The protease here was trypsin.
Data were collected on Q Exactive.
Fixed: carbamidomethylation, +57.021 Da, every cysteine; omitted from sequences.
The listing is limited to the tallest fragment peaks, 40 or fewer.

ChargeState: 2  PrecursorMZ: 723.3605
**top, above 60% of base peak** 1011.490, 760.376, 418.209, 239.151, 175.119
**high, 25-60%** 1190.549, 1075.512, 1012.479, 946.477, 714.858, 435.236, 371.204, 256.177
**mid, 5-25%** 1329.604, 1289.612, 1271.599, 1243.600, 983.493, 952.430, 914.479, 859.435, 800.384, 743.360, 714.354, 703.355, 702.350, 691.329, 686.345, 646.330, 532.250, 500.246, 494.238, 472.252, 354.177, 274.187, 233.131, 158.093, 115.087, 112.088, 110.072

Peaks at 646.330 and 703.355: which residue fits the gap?
The residue mass of glycine (G) is 57.021, which matches the gap of 57.025.

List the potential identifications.
VRDESVGGPNPYR [99%]

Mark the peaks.
112.088: R-NH3 immonium, 158.093: y1-NH3, 175.119: y1, 239.151: b2-NH3, 256.177: b2, 354.177: b3-NH3, 371.204: b3, 418.209: y3-NH3, 435.236: y3, 472.252: a4, 500.246: b4, 532.250: y4-NH3, 646.330: y5, 686.345: b6, 703.355: y6, 714.354: precursor-H2O++, 714.858: precursor-NH3++, 743.360: b7, 760.376: y7, 800.384: b8, 859.435: y8, 946.477: y9, 983.493: a10, 1011.490: b10, 1075.512: y10, 1190.549: y11, 1271.599: b12, 1329.604: y12-NH3

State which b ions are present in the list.
b2, b3, b4, b6, b7, b8, b10 and b12.